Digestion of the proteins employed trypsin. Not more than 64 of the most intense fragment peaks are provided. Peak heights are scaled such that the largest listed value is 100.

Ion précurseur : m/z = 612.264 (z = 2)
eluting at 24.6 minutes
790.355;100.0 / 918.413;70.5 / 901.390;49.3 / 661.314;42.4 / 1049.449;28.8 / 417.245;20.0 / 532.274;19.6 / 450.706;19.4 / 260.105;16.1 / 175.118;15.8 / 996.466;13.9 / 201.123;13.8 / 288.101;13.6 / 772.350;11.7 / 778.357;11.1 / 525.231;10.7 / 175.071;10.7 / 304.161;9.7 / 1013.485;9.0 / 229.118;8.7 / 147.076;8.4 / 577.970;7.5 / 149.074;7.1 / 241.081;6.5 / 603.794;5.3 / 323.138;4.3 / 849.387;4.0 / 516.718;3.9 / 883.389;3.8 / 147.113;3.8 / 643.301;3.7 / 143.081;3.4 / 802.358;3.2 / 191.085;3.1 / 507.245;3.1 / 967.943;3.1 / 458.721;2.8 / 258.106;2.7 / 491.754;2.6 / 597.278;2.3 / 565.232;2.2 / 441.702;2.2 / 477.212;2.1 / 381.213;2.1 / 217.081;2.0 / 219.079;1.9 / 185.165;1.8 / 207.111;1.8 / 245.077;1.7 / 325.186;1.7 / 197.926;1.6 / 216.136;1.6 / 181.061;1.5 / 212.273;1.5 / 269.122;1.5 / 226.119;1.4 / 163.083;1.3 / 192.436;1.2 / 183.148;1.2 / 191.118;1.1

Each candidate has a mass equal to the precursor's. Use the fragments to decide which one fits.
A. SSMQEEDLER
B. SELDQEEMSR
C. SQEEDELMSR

Answer: A
How many b and y ions match? 10 for A, 2 for B and 1 for C.

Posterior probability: 0.99
Matched peaks: 147.08 [a2], 175.07 [b2], 175.12 [y1], 191.09 [internal-SM-28], 201.12 [internal-DL-28], 217.08 [internal-ED-28], 219.08 [internal-SM], 229.12 [internal-DL], 245.08 [internal-ED], 258.11 [internal-QE], 260.11 [internal-MQ], 288.10 [b3-18], 304.16 [y2], 417.25 [y3], 450.71 [y7-18(2+)], 516.72 [y8-17(2+)], 525.23 [y8(2+)], 532.27 [y4], 643.30 [y5-18], 661.31 [y5], 772.35 [y6-18], 790.36 [y6], 901.39 [y7-17], 918.41 [y7], 1049.45 [y8]